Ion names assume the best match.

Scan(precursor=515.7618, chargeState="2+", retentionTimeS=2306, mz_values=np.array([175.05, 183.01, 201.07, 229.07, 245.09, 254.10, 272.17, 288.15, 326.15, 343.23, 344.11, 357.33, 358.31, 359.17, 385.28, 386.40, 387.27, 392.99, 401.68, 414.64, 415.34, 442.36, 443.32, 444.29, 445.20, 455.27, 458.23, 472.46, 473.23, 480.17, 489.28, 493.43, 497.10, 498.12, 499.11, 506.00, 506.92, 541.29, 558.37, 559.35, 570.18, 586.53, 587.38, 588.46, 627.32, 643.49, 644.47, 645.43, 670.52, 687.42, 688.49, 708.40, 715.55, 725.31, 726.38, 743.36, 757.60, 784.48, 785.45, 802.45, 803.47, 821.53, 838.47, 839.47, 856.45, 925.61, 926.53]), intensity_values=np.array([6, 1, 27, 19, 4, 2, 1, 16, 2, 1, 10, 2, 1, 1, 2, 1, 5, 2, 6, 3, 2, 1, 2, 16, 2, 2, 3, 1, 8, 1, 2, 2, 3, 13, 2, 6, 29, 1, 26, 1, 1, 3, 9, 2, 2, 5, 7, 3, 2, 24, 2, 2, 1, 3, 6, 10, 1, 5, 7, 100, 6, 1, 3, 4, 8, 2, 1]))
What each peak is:
m/z 175.05: y1
m/z 201.07: a2
m/z 229.07: b2
m/z 288.15: y2
m/z 344.11: b3
m/z 387.27: y3
m/z 401.68: y7 2+
m/z 444.29: y4
m/z 445.20: y4 iso1
m/z 455.27: b4-H2O
m/z 458.23: y8 2+
m/z 473.23: b4
m/z 506.92: precursor-H2O 2+
m/z 558.37: y5
m/z 559.35: y5 iso1
m/z 587.38: b5
m/z 588.46: b5 iso1
m/z 627.32: b6-NH3
m/z 687.42: y6
m/z 688.49: y6 iso1
m/z 725.31: b7-H2O
m/z 726.38: b7-NH3
m/z 743.36: b7
m/z 784.48: y7-H2O
m/z 785.45: y7-NH3
m/z 802.45: y7
m/z 803.47: y7 iso1
m/z 838.47: b8-H2O
m/z 839.47: b8-NH3
m/z 856.45: b8
Suggested sequence: DLDENGVIR, 99%
PTMs: none
Elemental formula: C42H71N13O17
Theoretical neutral mass: 1029.5091 Da
Mass error: -0.0 ppm
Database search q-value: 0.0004
Taxon: Butyrivibrio fibrisolvens
Measured neutral mass: 1029.509 Da
Residues whose order the peaks leave open: none

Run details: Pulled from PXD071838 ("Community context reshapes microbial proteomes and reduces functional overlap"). Seven gut bacterial species were grown in YCFA medium with wheat straw fiber or fructose as single cultures, pairwise cultures and four-member consortia to test how community partners reshape each species' proteome. Cell pellets and culture supernatants were profiled by GeLC-MS/MS or fractionated shotgun proteomics. The protease here was trypsin. Fragmentation | CID. The fragment scans are low resolution (about ±0.5 m/z).